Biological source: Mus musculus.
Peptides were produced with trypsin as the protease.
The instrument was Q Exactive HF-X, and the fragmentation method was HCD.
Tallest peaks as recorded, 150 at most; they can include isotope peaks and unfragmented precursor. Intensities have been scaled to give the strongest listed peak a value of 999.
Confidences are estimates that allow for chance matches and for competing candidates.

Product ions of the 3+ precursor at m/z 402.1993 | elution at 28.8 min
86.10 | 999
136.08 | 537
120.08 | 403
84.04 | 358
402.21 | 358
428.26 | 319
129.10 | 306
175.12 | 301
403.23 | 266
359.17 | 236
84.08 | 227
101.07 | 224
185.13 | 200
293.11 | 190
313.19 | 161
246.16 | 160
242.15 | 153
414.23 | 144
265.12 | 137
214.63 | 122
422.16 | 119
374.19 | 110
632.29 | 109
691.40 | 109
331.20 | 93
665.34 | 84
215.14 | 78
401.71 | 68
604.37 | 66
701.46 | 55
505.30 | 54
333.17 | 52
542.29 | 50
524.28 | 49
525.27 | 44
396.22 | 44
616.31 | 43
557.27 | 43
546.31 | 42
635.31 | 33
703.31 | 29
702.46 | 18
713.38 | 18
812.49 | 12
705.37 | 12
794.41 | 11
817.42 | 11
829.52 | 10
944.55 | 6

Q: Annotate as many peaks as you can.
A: immonium E-H2O at 84.04, immonium L/I at 86.10, immonium Q at 101.07, immonium Y at 136.08, y1+ at 185.13, y2+ at 242.15, a2+ at 265.12, b2+ at 293.11, y3+ at 313.19, y4-H2O+ at 396.22, y4+ at 414.23, b3+ at 422.16, y5-H2O+ at 524.28, y5-NH3+ at 525.27, y5+ at 542.29

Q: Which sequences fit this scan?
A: YEELQQTAGR[+10.0083]
Certainty: 0.99
Also possible: none close